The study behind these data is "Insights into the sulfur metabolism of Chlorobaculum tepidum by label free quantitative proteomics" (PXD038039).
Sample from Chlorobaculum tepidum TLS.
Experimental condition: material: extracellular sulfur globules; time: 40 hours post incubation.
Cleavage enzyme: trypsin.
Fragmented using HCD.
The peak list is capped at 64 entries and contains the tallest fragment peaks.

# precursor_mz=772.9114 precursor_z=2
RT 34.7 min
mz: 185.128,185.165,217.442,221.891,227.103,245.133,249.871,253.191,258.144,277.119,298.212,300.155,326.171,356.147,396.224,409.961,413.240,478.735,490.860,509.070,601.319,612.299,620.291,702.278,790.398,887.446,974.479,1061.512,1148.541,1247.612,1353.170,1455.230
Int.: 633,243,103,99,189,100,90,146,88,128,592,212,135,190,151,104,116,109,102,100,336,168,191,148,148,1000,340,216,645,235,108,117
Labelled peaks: 620.291 [y(5)]; 790.398 [y(7) +GL]; 887.446 [y(8) +P]; 974.479 [y(9) +S]; 1061.512 [y(10) +S]; 1148.541 [y(11) +S]; 1247.612 [y(12) +V]; 185.128 [b(2) +AI]; 298.212 [b(3) +I]; 258.144 [y(2)-H2O]; 478.735 [y(9)-H2O++]; 396.224 [int. PGLQ]; 612.299 [int. PGLQTD]
Peptide call: AIIVSSSPGLQTDEK, 0.99
Monoisotopic mass: 1543.8094 Da; Precursor mass error: -0.7 ppm; Matched intensity: 62%; Bond coverage: 8 of 14; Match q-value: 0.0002; From protein: Putative 2-succinyl-6-hydroxy-2,4-cyclohexadiene-1-carboxylate synthase (menH, Q8KBE3); Protein's organism: Chlorobaculum tepidum